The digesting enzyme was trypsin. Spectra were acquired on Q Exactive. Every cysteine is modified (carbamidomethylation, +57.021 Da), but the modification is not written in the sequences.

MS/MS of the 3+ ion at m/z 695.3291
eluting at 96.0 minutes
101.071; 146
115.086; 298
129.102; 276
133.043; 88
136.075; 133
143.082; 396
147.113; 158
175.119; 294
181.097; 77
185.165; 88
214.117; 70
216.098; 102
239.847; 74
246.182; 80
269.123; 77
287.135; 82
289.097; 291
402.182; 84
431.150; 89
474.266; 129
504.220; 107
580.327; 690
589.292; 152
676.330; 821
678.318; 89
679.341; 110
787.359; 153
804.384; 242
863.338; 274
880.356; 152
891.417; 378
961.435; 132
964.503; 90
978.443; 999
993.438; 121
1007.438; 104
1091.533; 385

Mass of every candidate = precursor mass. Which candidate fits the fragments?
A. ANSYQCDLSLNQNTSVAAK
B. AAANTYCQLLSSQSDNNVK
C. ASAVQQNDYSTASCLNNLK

Option: B; peptide: AAANTYCQLLSSQSDNNVK. b and y ions that find a matching peak: 1 for A, 13 for B and 1 for C.

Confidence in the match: 99%
What each peak is: y1 at 147.11, y2 at 246.18, y4 at 474.27, y5 at 589.29, y6 at 676.33, y7 at 804.38, y8 at 891.42, y9 at 978.44, y10 at 1091.53, b2 at 143.08, b3 at 214.12, b8 at 880.36, b9 at 993.44, y1-18 at 129.10, y7-17 at 787.36, y9-17 at 961.44, b8-17 at 863.34, a2 at 115.09, internal NT at 216.10, internal ANT-18 at 269.12, internal ANT at 287.14, internal CQ at 289.10, internal CQL at 402.18, internal SDNN at 431.15, Q immonium at 101.07, C(cam) immonium at 133.04, Y immonium at 136.08